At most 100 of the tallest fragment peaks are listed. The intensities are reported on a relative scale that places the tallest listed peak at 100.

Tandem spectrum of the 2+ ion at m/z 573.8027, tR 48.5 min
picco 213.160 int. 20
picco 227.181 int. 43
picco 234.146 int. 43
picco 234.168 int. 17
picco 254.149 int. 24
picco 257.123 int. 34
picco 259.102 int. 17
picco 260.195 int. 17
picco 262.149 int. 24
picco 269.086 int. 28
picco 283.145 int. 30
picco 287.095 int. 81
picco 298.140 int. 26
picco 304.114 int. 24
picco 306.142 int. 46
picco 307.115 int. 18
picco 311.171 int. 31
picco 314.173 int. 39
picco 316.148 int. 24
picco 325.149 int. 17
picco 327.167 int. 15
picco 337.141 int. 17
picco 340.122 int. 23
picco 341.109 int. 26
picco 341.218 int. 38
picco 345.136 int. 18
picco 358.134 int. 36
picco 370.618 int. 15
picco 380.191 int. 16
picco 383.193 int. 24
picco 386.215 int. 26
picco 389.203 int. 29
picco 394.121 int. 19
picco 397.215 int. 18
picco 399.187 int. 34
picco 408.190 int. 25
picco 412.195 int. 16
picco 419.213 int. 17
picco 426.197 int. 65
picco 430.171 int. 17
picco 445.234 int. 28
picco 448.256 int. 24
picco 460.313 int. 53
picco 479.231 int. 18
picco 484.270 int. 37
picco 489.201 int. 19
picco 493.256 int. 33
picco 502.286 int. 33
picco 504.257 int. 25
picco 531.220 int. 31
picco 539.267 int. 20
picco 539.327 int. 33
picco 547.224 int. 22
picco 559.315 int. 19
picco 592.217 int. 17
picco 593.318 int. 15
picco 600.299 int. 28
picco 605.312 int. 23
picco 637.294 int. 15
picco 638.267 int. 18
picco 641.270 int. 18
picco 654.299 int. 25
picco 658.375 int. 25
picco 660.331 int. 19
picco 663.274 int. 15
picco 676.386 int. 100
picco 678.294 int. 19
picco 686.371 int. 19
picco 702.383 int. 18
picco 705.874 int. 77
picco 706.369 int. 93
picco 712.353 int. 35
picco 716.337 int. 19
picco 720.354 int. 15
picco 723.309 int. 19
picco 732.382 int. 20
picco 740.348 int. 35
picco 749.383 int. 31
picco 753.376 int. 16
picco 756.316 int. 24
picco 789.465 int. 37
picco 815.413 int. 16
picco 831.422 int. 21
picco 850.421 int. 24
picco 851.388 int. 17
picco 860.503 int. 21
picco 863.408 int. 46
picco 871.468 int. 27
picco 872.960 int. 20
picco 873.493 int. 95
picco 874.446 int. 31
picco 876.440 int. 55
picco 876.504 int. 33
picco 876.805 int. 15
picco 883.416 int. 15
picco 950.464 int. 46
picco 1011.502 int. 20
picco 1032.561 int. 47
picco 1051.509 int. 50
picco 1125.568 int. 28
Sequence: N(+0.98)GNALTDSLLK
Match probability: 75%
Competing matches: NGN(+0.98)ALTDSLLK (25%)
Measured neutral mass: 1145.591 Da
Identified fragments under the best match: a3 at 259.102, y2 at 260.195, b3-H2O at 269.086, b3 at 287.095, b4-H2O at 340.122, b4-NH3 at 341.109, b4 at 358.134, y4 at 460.313, y6-H2O at 658.375, y6 at 676.386, b8-H2O at 756.316, y7 at 789.465, y8 at 860.503

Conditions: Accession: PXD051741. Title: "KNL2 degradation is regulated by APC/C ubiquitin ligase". Sample: Arabidopsis thaliana. Sample details: extract: IgG bead affinity purification, in-gel tryptic digest. Digest: trypsin. What were the spectra measured on? maXis.